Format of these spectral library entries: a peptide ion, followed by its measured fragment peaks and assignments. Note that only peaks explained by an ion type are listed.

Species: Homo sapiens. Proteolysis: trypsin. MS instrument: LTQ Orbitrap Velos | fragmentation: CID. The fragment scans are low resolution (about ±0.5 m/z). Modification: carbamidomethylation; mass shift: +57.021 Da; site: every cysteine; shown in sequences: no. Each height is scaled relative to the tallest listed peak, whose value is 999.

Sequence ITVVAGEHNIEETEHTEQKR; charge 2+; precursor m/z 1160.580
* 1286.59; 999 y10+
* 798.45; 727 y6+
* 1650.76; 570 y13+
* 1028.49; 561 y8+
* 1399.72; 541 y11+
* 921.46; 486 b9+
* 1513.74; 483 y12+
* 954.71; 433 y16++
* 825.89; 395 y13++
* 1514.67; 343 y12+ 13C
* 1287.68; 341 y10+ 13C
* 1034.68; 341 b10+
* 1292.72; 324 b12+
* 1053.97; 288 y18++
* 1004.15; 264 y17++
* 1659.77; 244 b15+
* 1496.74; 241 y12-NH3+
* 1400.70; 241 y11+ 13C
* 1836.76; 230 y15+
* 919.07; 218 y15++
* 1651.77; 215 y13+ 13C
* 1268.66; 215 y10-H2O+
* 661.35; 215 y5+
* 1837.73; 212 y15+ 13C
* 995.13; 207 y17-H2O++
* 1029.57; 204 y8+ 13C
* 1522.82; 200 b14+
* 1104.52; 184 y19++
* 560.44; 184 y4+
* 1889.88; 184 b17+
* 1523.92; 178 b14+ 13C
* 927.48; 174 y7+
* 1035.60; 152 b10+ 13C
* 1495.79; 127 y12-H2O+
* 431.36; 124 y3+
* 1908.00; 121 y16+
* 945.51; 116 b17++ or y16-H2O++
* 1908.80; 103 y16+ 13C
* 1293.67; 102 b12+ 13C
* 1871.88; 98 b17-H2O+
* 799.48; 98 y6+ 13C
* 922.52; 89 b9+ 13C
ID confidence: 99%

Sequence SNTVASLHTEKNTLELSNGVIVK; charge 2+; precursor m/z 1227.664
* 1644.79; 999 y15+
* 1781.99; 933 y16+
* 1414.86; 718 y13+
* 716.52; 714 y7+
* 1645.87; 711 y15+ 13C
* 1040.35; 699 b10+
* 1782.98; 646 y16+ 13C
* 1625.76; 596 b15+
* 1543.83; 557 y14+
* 1626.80; 528 b15+ 13C
* 1127.36; 524 y21++
* 829.52; 510 y8+
* 1168.61; 498 b11+
* 1286.71; 427 y12+
* 1041.54; 427 b10+ 13C
* 1172.61; 397 y11+
* 1071.67; 380 y10+
* 810.49; 380 b8+
* 1022.50; 359 b10-H2O+
* 894.43; 347 b9-NH3+
* 883.49; 325 a9+
* 1739.86; 307 b16+ 13C
* 830.61; 303 y8+ 13C
* 1739.03; 282 b16+
* 992.03; 274 y18++
* 1105.27; 271 b21++
* 1397.75; 251 y13-NH3+
ID confidence: 99%

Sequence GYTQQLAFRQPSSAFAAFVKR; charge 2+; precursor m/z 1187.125
* 1065.57; 999 b9+
* 1308.61; 878 y12+
* 1309.61; 719 y12+ 13C
* 1066.51; 580 b9+ 13C
* 1083.55; 396 y10+
* 1193.54; 307 b10+
* 1290.68; 304 b11+
* 909.60; 299 y8+ or b8+
* 1084.53; 284 y10+ 13C
* 1447.64; 281 b13-NH3+
* 1753.83; 264 b16+
* 674.31; 259 b6-NH3+
* 838.52; 239 y7+
* 1682.82; 238 b15+ or y15+
* 1971.80; 237 b18+
* 1507.75; 227 a14+
* 1194.57; 214 b10+ 13C
* 1825.75; 210 b17+ 13C
* 891.32; 203 b8-H2O+
* 1824.87; 194 b17+
* 733.18; 192 y13++ or b13++
* 898.52; 180 y16++
* 1448.78; 175 b13-NH3+ 13C
* 1047.66; 173 b9-H2O+
* 450.05; 173 b4+
ID confidence: 99%